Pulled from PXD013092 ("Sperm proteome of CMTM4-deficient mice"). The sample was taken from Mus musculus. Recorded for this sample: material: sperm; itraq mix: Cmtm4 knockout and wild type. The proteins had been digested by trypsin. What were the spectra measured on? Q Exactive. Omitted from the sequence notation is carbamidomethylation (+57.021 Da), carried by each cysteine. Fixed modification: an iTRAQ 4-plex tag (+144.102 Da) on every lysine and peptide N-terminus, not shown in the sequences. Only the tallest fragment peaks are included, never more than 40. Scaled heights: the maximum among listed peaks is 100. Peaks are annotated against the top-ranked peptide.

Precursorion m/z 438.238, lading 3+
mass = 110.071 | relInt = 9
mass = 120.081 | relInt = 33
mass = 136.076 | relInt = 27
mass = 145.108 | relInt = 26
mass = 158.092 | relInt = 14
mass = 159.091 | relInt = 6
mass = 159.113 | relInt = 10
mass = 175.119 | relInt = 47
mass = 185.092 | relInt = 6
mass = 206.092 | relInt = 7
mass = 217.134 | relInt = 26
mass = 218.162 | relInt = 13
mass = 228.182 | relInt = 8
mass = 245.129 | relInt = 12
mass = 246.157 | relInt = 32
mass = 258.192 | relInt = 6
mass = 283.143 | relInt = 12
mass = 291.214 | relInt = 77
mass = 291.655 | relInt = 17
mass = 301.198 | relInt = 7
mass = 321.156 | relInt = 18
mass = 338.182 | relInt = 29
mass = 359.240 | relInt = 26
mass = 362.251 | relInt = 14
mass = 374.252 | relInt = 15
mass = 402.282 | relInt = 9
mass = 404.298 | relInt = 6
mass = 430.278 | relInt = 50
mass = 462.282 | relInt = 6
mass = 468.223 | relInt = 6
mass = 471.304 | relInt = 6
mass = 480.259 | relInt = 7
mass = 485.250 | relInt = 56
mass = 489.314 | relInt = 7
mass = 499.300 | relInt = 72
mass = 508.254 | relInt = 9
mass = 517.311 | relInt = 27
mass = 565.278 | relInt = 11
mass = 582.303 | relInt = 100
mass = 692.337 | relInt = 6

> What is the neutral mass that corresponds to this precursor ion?
Computed: 1311.692 Da. Method: (m/z − 1.00728) × 3.

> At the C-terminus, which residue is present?
Arginine, symbol R.

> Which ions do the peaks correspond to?
120.081  imm. F
136.076  imm. Y
145.108  whole tag
158.092  y1-NH3
175.119  y1
217.134  PF-CO internal
218.162  a1
245.129  PF internal
246.157  b1
283.143  y4-NH3++
291.655  y4++
321.156  y2-NH3
338.182  y2
359.240  b2
402.282  a3
430.278  b3
468.223  y3-NH3
485.250  y3
489.314  a4
499.300  b4-H2O
517.311  b4
565.278  y4-NH3
582.303  y4

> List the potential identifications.
TLASVDPFYR
Confidence: 0.99

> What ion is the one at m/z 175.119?
At m/z 175.119 the ion is y1, which denotes the last residue (R), charge 1+.

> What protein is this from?
Stabilizer of axonemal microtubules 4 (Saxo4, Q148A4), residues 406 to 415.

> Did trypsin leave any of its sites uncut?
None.